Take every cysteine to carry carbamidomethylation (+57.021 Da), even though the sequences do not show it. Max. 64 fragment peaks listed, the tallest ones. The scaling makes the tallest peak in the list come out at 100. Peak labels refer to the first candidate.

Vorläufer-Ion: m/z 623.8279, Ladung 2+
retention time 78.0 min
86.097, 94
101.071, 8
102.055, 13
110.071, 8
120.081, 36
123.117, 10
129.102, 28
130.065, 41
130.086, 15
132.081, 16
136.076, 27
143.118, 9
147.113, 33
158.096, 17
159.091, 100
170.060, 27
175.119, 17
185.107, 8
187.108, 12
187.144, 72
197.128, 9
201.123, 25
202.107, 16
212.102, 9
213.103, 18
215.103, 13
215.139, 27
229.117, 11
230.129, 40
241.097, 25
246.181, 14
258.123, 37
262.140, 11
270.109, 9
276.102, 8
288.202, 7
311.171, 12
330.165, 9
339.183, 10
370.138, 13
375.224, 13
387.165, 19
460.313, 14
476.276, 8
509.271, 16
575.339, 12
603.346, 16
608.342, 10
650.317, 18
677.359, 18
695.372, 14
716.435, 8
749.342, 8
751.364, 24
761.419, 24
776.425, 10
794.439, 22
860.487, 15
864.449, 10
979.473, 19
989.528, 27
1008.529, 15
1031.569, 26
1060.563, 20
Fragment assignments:
y1 147.113
y2 246.181
y4 460.313
y5 575.339
y6 761.419
y7 860.487
y8 989.528
y9 1060.563
b2 258.123
b3 387.165
y1-H2O 129.102
y1-NH3 130.086
a2 230.129
internal DTL 330.165
imm L/I 86.097
imm E 102.055
imm W 159.091
Putative peptide: WAEVWDTLVK, probability 99%
Mods: none | Monoisotopic mass: 1245.6394 Da | Explained intensity: 40% | Cleavages seen: 8 of 9 | Protein: Pyruvate dehydrogenase (PDH, D8LEK3) | Residues: 79-88

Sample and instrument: Sample: Ectocarpus siliculosus. Recorded for this sample: strain: Ec32; material: histones from isolated nuclei; extract: acid-extracted histones, SDS-PAGE gel band, protease digest. Protein digestion was performed with trypsin. Recorded with HCD fragmentation (instrument: Q Exactive HF-X).